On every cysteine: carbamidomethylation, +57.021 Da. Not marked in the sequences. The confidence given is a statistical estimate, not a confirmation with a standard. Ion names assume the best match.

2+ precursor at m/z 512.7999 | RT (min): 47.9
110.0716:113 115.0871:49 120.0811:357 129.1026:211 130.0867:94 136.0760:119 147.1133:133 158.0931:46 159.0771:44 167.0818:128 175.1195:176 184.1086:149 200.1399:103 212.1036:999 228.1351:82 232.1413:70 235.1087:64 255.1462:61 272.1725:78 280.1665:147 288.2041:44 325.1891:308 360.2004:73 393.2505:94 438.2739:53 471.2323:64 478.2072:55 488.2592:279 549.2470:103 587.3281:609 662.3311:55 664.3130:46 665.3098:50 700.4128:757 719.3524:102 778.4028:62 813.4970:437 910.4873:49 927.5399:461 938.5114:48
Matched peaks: y1 +R = 175.12 | y2 +G = 232.14 | y3 +Q = 360.20 | y4 +Q = 488.26 | y5 +V = 587.33 | y6 +L = 700.41 | y7 +I = 813.50 | y8 +N = 927.54 | b2 +PN = 212.10 | b3 +I = 325.19 | b4 +L = 438.27 | y1-NH3 = 158.09 | y4-NH3 = 471.23 | a2 = 184.11 | internal NI-CO = 200.14 | internal NI = 228.14
Best match: PNILVQQGR [99%]
Modifications: none
Error: +2.7 ppm
Share of listed intensity explained: 67%
Bond coverage: 8 of 8
Organism: Bombyx mori
Observed mass: 1023.585 Da
Order taken from the database: none

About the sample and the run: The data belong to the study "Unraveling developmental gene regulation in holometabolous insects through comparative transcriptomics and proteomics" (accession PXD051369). Biological source: Bombyx mori. The sample: material: whole animal; time: pupa, day 3 post-pupation; stage: pupa. Proteolysis: trypsin. For these measurements the instrument was Orbitrap Exploris 480 and fragmentation was done by HCD.